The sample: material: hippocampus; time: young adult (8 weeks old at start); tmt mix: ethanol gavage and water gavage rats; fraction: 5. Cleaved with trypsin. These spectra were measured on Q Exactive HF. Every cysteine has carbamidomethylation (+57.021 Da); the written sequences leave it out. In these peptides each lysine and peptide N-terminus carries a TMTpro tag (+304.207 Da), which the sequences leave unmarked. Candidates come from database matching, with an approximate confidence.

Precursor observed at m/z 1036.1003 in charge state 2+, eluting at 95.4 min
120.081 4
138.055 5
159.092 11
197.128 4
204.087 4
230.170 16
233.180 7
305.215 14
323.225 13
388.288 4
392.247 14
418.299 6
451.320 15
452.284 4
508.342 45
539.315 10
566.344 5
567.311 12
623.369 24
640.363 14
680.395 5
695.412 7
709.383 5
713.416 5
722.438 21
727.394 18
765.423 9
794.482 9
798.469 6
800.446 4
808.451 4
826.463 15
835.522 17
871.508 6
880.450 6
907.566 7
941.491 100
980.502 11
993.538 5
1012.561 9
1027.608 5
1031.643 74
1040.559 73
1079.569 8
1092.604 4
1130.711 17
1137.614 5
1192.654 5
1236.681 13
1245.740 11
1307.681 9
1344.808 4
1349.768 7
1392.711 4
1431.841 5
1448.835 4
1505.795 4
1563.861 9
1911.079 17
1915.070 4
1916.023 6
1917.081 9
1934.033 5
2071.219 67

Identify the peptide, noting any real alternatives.
SFTSVDVPVIVN(+0.98)GK, confident, 99%

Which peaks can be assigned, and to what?
b6 941.491; y7 1031.643; b7 1040.559; y2 508.342; y3 623.369; y4 722.438; b4 727.394; y5 835.522; y8 1130.711; y1 451.320; b5 826.463; tag ion 305.215; b1 392.247; b3 640.363; b9 1236.681; y9 1245.740; b2 539.315; a7 1012.561; b12 1563.861; b10 1349.768; a5 798.469; b4-H2O 709.383; b8 1137.614; y11 1431.841; b11 1448.835; int(VP) 197.128; y10 1344.808; b5-H2O 808.451; imm F 120.081

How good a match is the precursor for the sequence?
Theory gives m/z 1036.1002; the error is then +0.1 ppm.

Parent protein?
Gamma-adducin (Add3, Q62847), residues 618 to 631.

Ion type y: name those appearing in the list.
y1, y2, y3, y4, y5, y7, y8, y9, y10 and y11.

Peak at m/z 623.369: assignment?
At m/z 623.369 the ion is y3, which denotes the last 3 residues (NGK), charge 1+.